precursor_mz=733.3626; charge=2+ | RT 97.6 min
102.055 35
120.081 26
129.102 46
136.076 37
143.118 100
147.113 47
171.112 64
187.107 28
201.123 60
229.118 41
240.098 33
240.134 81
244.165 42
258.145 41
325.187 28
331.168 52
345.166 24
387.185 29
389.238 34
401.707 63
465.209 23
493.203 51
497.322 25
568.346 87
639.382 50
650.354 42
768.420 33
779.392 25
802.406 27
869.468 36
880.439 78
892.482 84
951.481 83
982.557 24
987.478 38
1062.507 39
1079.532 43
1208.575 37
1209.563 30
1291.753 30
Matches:
1. ASVEQATENFLEK (very strong)
Mods: none
Precursor mass error: +0.7 ppm
Matched intensity: 38%
Bond coverage: 8 of 12
Protein: Catenin alpha-1 (CTNNA1, P35221)
Taxon: Homo sapiens
Observed mass: 1464.711 Da
Residues whose order the peaks leave open: A1-V3, N9-F10, L11-E12
Peak labels: 102.06 imm E, 120.08 imm F, 129.10 y1-H2O, 147.11 y1, 240.13 b3-H2O, 258.15 b3, 387.19 b4, 389.24 y3, 650.35 y5, 779.39 y6, 880.44 y7, 951.48 y8, 1062.51 y9-NH3, 1079.53 y9, 1208.58 y10

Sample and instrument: Species sampled: Homo sapiens. Sample details: method: Q Exactive, LC-MS/MS. Fragmentation: HCD.